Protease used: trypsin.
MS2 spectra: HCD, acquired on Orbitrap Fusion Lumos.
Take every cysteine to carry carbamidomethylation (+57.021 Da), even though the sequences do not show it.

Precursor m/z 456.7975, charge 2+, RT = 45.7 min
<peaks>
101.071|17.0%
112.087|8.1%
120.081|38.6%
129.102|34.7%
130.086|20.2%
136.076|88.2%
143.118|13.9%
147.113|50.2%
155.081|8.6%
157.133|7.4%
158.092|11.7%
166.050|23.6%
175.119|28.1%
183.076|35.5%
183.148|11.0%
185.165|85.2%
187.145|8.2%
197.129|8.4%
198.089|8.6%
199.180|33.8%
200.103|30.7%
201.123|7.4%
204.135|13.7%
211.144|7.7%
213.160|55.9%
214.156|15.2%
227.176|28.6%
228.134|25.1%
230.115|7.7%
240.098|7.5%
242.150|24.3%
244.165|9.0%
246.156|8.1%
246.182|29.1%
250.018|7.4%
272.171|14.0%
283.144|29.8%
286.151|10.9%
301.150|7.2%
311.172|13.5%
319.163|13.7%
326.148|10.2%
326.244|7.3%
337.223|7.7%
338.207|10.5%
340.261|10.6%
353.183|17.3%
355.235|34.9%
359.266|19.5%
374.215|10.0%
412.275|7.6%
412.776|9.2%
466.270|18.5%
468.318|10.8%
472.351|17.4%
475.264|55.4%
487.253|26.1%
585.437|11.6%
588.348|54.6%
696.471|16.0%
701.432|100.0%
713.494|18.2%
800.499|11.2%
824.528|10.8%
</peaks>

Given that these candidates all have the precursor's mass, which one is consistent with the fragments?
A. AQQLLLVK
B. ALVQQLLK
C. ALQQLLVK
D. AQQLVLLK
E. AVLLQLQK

(A)
The counts of b and y ions that match are 7 for A, 1 for B, 4 for C, 5 for D and 1 for E.

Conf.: 0.99
What each peak is: 101.071 = imm. Q, 129.102 = y1-H2O, 130.086 = y1-NH3, 147.113 = y1, 183.076 = b2-NH3, 200.103 = b2, 246.182 = y2, 359.266 = y3, 472.351 = y4, 585.437 = y5, 696.471 = y6-NH3, 713.494 = y6, 824.528 = y7-NH3